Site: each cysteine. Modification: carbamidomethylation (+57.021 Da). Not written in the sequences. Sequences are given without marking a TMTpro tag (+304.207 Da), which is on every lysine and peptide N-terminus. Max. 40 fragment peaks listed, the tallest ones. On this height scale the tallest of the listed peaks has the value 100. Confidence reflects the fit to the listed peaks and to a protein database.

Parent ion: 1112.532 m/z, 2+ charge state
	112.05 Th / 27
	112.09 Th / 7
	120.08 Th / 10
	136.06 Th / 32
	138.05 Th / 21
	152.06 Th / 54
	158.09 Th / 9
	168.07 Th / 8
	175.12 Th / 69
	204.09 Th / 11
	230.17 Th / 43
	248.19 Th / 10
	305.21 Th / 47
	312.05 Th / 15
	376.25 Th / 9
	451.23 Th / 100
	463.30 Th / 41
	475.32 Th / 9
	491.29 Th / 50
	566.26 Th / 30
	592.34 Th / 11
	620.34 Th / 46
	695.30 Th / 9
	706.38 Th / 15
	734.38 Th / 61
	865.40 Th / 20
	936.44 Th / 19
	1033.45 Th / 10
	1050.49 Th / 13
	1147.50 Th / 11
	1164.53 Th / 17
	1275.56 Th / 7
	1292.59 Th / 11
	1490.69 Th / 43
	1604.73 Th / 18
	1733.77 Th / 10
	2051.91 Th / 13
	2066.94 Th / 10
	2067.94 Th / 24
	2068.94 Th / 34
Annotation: 175.12 is y1; 451.23 is y3; 566.26 is y4; 695.30 is y5; 865.40 is y7; 936.44 is y8; 1050.49 is y9; 1164.53 is y10; 1292.59 is y11; 1490.69 is y13; 1604.73 is y14; 1733.77 is y15; 491.29 is b1; 620.34 is b2; 734.38 is b3; 158.09 is y1-NH3; 1033.45 is y9-NH3; 1147.50 is y10-NH3; 1275.56 is y11-NH3; 463.30 is a1; 592.34 is a2; 706.38 is a3; 112.09 is R-NH3 immonium; 120.08 is F immonium; 305.21 is cleaved tag
Potential peptides:
* WENPTQNNAGLEDFER (confidence 99%)
Modified residues: only the fixed ones; Formula: C90[13C]7H143N25[15N]2O33; Source protein: cAMP-dependent protein kinase catalytic subunit beta (PRKACB, P22694); Protein positions: 31-46; Organism: Homo sapiens; Order not fixed by the main ion series: P4-T5, G10-L11, F14-E15

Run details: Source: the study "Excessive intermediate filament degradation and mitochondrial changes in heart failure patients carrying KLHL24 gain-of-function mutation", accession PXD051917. The sample is from Homo sapiens. Digested with trypsin. Mass spectrometer: Orbitrap Exploris 480. Fragmentation method: HCD.